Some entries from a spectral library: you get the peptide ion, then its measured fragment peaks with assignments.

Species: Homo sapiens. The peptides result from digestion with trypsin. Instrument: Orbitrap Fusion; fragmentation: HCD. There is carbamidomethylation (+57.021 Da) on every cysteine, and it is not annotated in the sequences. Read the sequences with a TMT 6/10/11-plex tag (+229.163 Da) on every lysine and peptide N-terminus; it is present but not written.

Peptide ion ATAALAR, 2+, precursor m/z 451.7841
157.13 : 4 int(AL-CO); 158.09 : 26 y1-NH3; 175.12 : 88 y1; 185.13 : 5 int(AL)
186.15 : 4; 188.16 : 5; 226.27 : 12; 229.13 : 20 y2-NH3
230.17 : 58 whole tag; 244.13 : 8 int(TAA); 246.15 : 5 y2; 248.18 : 10
273.21 : 10 a1; 301.21 : 11 b1; 315.17 : 4; 315.26 : 11
342.21 : 8 y3-NH3; 343.25 : 18; 359.24 : 4 y3; 402.25 : 14 b2
429.77 : 6; 430.27 : 7 y4; 442.78 : 4 precursor-H2O^2+; 445.29 : 5 a3
473.29 : 35 b3; 501.31 : 7 y5; 516.33 : 8 a4; 543.33 : 5
544.33 : 100 b4; 602.36 : 15 y6; 603.35 : 3; 629.41 : 9 a5
657.41 : 43 b5; 673.40 : 12; 728.44 : 10; 729.43 : 4
730.42 : 4; 744.43 : 26; 745.44 : 63; 748.44 : 35
Est. probability: 0.99

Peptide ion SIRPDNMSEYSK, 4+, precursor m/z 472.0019
136.08 : 100 immonium Y; 175.12 : 9; 226.26 : 7; 230.17 : 36 whole tag
248.18 : 9; 255.14 : 9; 272.17 : 7; 359.21 : 5
376.27 : 33 y1; 386.26 : 4; 399.74 : 34 b5^2+; 442.76 : 4
448.24 : 4 b6-NH3^2+; 456.76 : 34 b6^2+; 463.31 : 60 y2; 488.25 : 4
507.28 : 11; 508.28 : 24; 522.28 : 9 b7^2+; 551.80 : 17
556.77 : 10; 557.29 : 5; 565.79 : 13 b8^2+; 569.36 : 5 b3-NH3
570.84 : 15; 591.85 : 4; 607.31 : 5; 608.35 : 4
616.32 : 30; 621.31 : 5 b9-H2O^2+; 626.37 : 14 y3; 627.86 : 19
628.37 : 29; 630.31 : 18 b9^2+; 642.35 : 6; 670.34 : 8
755.41 : 4 y4; 895.48 : 4 b6-NH3; 1097.59 : 5; 1101.60 : 4
Est. probability: 0.99

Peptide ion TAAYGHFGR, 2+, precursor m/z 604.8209
157.11 : 11 y1-H2O; 158.09 : 51 y1-NH3; 175.12 : 100 y1; 184.07 : 9
201.10 : 10; 229.09 : 15; 230.17 : 62 whole tag; 241.09 : 24
245.12 : 30; 248.18 : 58; 255.14 : 48; 262.12 : 18
284.13 : 10; 286.11 : 17; 298.11 : 15; 302.15 : 33
325.12 : 28; 331.22 : 9 b1; 341.16 : 10; 343.13 : 13
358.23 : 9; 359.17 : 26; 376.28 : 17; 394.14 : 10
412.15 : 24; 415.72 : 9 b6^2+; 416.18 : 17; 473.21 : 16
488.26 : 12; 556.26 : 9 y5-NH3; 562.25 : 12; 569.24 : 27
570.23 : 14; 586.27 : 37; 587.25 : 69; 636.35 : 10 b4
693.37 : 36 b5; 878.42 : 12 y8; 1050.51 : 12; 1051.51 : 32
Est. probability: 0.99

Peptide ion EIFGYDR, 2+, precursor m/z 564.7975
120.08 : 15 immonium F; 136.08 : 46 immonium Y; 158.06 : 8; 158.09 : 17 y1-NH3
175.12 : 100 y1; 188.16 : 6; 193.10 : 7; 202.09 : 4
226.25 : 6; 226.28 : 9; 230.17 : 45 whole tag; 231.18 : 4 whole tag isotope
248.18 : 10; 255.11 : 4; 273.12 : 18 y2-NH3; 331.22 : 15 a1
336.12 : 4 int(GYD); 343.25 : 4; 359.21 : 47 b1; 376.27 : 8
436.18 : 6 y3-NH3; 444.30 : 11 a2; 472.30 : 31 b2; 487.31 : 5
493.20 : 5 y4-NH3; 510.23 : 7 y4; 591.37 : 4 a3; 619.36 : 15 b3
640.27 : 5 y5-NH3; 657.30 : 14 y5; 676.38 : 36 b4; 770.38 : 22 y6
811.46 : 9 a5; 839.45 : 6 b5; 899.42 : 7; 953.44 : 4
954.47 : 23 b6; 970.46 : 16; 971.46 : 44; 974.47 : 27
Est. probability: 0.99